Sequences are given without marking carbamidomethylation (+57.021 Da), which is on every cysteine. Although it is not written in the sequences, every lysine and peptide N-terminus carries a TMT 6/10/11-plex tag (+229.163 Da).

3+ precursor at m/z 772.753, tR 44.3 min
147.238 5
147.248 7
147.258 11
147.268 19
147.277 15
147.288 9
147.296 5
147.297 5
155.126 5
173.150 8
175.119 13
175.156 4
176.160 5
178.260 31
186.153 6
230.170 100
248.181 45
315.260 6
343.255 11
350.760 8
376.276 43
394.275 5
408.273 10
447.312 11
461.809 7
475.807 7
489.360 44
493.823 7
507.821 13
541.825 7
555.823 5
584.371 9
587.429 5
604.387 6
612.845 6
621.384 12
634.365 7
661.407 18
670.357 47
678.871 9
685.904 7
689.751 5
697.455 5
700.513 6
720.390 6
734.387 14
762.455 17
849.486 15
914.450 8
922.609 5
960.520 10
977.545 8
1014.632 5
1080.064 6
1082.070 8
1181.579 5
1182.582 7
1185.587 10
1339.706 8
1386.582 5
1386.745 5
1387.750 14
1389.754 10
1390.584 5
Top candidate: LKSYCNDQSTGDIK
Conf.: near certain
Mods: only the fixed ones
Elemental formula: C91[13C]12H169N22[15N]3O32S
Monoisotopic mass: 2315.2400 Da
Cleavages seen: 13 of 13
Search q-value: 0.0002
Species: Cricetulus griseus
Stretches of unproven order: none
Peak labels: {"230.170": "intact tag", "315.260": "a1+", "343.255": "b1+", "350.760": "b2++", "376.276": "y1+", "394.275": "b3++", "475.807": "b4++", "489.360": "y2+", "555.823": "b5++", "604.387": "y3+", "612.845": "b6++", "661.407": "y4+", "670.357": "b7++", "700.513": "b2+", "734.387": "b8++", "762.455": "y5+", "849.486": "y6+", "914.450": "b12++", "960.520": "y7-NH3+", "977.545": "y7+", "1339.706": "b7+"}

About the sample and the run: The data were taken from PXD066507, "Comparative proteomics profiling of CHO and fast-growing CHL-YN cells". organism=Cricetulus griseus. Recorded for this sample: tmt channels: CHO-K1-IgG cells, CHL-YN-IgG cells, lung tissue (triplicates); fraction: 12. Proteolysis was carried out with trypsin. Mass spectrometer Orbitrap Fusion Lumos, fragmentation HCD.